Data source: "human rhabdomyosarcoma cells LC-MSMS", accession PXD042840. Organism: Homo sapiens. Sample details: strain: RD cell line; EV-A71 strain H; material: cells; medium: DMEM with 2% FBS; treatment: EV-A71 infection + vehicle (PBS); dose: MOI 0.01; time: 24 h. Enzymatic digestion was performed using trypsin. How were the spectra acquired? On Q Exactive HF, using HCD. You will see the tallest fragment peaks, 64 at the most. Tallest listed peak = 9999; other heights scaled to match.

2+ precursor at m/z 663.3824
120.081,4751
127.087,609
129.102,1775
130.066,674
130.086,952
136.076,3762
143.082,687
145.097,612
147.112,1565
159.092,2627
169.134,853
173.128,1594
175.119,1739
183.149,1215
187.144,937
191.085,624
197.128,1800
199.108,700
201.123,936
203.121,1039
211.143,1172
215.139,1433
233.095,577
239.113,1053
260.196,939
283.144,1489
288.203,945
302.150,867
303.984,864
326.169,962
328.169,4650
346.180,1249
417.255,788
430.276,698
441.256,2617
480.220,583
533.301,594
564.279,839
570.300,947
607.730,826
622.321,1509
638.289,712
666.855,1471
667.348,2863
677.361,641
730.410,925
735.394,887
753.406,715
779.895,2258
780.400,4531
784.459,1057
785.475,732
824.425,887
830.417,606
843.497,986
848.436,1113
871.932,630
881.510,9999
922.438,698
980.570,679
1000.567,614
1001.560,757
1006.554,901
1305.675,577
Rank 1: LTMVPPNIAELK [0.99]
Modified residues: none
Formula: C60H104N14O17S
Calculated mass: 1324.7425 Da
Protein's organism: Homo sapiens
Order taken from the database: L1-T2, P6-N7, I8-E10
Peak annotations: {"y1-H2O": 129.10, "y1-NH3": 130.09, "y1": 147.11, "a2": 187.14, "b2-H2O": 197.13, "b2": 215.14, "y2": 260.20, "b3-H2O": 328.17, "b3": 346.18, "y8++": 441.26, "PPNIAE internal": 622.32, "b7-H2O": 735.39, "b7": 753.41, "y7": 784.46, "y8": 881.51, "y9": 980.57}